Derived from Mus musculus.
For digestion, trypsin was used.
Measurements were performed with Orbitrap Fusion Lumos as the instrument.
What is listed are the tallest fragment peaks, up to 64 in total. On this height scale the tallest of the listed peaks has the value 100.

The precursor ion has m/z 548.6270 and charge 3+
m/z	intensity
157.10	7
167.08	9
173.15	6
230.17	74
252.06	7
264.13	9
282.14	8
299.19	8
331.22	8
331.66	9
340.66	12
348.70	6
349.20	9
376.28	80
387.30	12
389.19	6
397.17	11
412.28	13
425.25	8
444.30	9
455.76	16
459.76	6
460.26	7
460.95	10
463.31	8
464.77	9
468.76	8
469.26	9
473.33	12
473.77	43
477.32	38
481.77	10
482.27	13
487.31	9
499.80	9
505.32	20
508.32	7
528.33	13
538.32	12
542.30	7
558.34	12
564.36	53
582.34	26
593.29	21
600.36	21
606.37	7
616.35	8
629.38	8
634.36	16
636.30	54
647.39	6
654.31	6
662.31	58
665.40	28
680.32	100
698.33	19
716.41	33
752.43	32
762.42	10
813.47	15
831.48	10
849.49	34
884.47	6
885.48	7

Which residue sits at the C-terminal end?
It is lysine (K).

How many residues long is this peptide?
It contains 11 residues.

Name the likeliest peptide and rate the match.
#1 (tmt)-S(ph)ITSPPSTSTK(tmt) | 99%

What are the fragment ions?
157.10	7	?
167.08	9	?
173.15	6	?
230.17	74	whole tag
252.06	7	?
264.13	9	int SPP-H2O
282.14	8	int SPP
299.19	8	?
331.22	8	?
331.66	9	?
340.66	12	?
348.70	6	?
349.20	9	?
376.28	80	y1
387.30	12	?
389.19	6	?
397.17	11	b1
412.28	13	b2-H3PO4
425.25	8	y6 2+
444.30	9	?
455.76	16	?
459.76	6	?
460.26	7	?
460.95	10	?
463.31	8	?
464.77	9	y7-H2O 2+
468.76	8	?
469.26	9	?
473.33	12	?
473.77	43	y7 2+
477.32	38	y2
481.77	10	?
482.27	13	?
487.31	9	?
499.80	9	?
505.32	20	?
508.32	7	?
528.33	13	?
538.32	12	?
542.30	7	?
558.34	12	?
564.36	53	y3
582.34	26	?
593.29	21	b3-H2O
600.36	21	b4-H3PO4
606.37	7	?
616.35	8	?
629.38	8	?
634.36	16	?
636.30	54	?
647.39	6	y4-H2O
654.31	6	?
662.31	58	?
665.40	28	y4
680.32	100	b4-H2O
698.33	19	b4
716.41	33	?
752.43	32	y5
762.42	10	?
813.47	15	?
831.48	10	y6-H2O
849.49	34	y6
884.47	6	?
885.48	7	?

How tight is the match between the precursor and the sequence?
Calculated m/z: 548.6268; error: +0.4 ppm.

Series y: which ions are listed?
y1, y2, y3, y4, y5, y6 and y7.